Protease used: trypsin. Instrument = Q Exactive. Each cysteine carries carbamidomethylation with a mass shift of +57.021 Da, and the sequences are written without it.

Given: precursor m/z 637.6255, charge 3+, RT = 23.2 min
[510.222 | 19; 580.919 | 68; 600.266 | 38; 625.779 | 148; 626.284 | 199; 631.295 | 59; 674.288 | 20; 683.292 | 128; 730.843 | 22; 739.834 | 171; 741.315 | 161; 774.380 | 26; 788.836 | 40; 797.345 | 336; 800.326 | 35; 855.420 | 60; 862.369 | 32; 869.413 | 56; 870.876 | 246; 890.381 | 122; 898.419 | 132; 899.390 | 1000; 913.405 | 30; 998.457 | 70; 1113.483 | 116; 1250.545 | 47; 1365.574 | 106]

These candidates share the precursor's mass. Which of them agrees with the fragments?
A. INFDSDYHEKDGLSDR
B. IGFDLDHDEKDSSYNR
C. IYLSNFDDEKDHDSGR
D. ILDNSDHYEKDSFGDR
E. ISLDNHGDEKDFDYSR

B, that is, IGFDLDHDEKDSSYNR. b and y ions matched in the spectrum: 1 for A, 14 for B, 1 for C, 1 for D and 1 for E.

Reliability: very high, 99%
Peak annotations: {"580.919": "y(14)+++", "625.779": "y(10)++", "626.284": "y(5)", "674.288": "y(11)-H2O++", "683.292": "y(11)++", "739.834": "y(12)++", "741.315": "y(6)", "788.836": "y(13)-NH3++", "797.345": "y(13)++", "862.369": "y(14)-NH3++", "869.413": "y(7)", "870.876": "y(14)++", "890.381": "y(15)-H2O++", "899.390": "y(15)++", "913.405": "b(8)", "998.457": "y(8)", "1113.483": "y(9)", "1250.545": "y(10)", "1365.574": "y(11)"}